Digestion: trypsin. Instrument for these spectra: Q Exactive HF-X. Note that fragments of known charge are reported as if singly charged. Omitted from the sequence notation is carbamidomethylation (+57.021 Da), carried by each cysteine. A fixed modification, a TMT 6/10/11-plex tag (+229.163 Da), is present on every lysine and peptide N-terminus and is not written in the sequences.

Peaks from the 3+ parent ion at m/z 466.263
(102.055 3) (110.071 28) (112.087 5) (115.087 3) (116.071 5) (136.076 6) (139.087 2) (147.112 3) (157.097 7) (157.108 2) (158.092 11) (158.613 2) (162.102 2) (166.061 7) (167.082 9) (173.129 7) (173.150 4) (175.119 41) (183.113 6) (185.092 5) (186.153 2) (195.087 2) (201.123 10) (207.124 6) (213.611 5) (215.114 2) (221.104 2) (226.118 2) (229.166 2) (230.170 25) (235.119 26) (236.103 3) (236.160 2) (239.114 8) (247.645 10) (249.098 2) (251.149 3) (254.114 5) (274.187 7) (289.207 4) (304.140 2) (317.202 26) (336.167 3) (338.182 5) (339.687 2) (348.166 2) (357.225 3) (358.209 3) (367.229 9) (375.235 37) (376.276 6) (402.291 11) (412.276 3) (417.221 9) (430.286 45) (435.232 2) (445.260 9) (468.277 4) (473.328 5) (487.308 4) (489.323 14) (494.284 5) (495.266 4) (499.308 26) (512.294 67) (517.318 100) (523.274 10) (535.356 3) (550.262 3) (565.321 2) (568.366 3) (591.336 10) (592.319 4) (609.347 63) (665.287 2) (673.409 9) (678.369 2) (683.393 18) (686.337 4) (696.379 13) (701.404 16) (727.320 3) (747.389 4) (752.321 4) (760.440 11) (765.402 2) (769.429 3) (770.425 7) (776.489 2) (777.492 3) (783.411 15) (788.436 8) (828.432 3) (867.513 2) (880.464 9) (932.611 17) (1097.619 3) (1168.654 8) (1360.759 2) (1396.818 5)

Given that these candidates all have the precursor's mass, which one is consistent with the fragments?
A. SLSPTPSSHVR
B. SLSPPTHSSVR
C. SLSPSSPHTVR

C = SLSPSSPHTVR. The matched b and y ions number 7 for A, 7 for B and 13 for C.

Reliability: 99%
Labelled peaks: y(1) at 175.12, y(2) at 274.19, y(3) at 375.24, y(4) at 512.29, y(5) at 609.35, y(6) at 696.38, y(7) at 783.41, y(8) at 880.46, b(1) at 317.20, b(2) at 430.29, b(3) at 517.32, b(5) at 701.40, b(6) at 788.44, y(1)-H2O at 157.11, y(1)-NH3 at 158.09, y(3)-H2O at 357.23, y(3)-NH3 at 358.21, y(4)-H2O at 494.28, y(4)-NH3 at 495.27, y(4)-H2O^2+ at 247.65, y(5)-H2O at 591.34, y(5)-NH3 at 592.32, y(6)-H2O at 678.37, y(6)-H2O^2+ at 339.69, y(7)-H2O at 765.40, b(2)-H2O at 412.28, b(3)-H2O at 499.31, b(5)-H2O at 683.39, b(6)-H2O at 770.43, a(1) at 289.21, a(2) at 402.29, a(3) at 489.32, a(5) at 673.41, a(6) at 760.44, internal-SP-CO at 157.10, internal-SP-H2O at 167.08, internal-LS-CO at 173.13, internal-LS-H2O at 183.11, internal-SP at 185.09, internal-LS at 201.12, internal-PH-CO at 207.12, internal-HT-H2O at 221.10, internal-PH at 235.12, internal-HT at 239.11, internal-PHT at 336.17, internal-HTV at 338.18, internal-PHTV at 435.23, imm(H) at 110.07, imm(R-NH3) at 112.09, intact tag at 230.17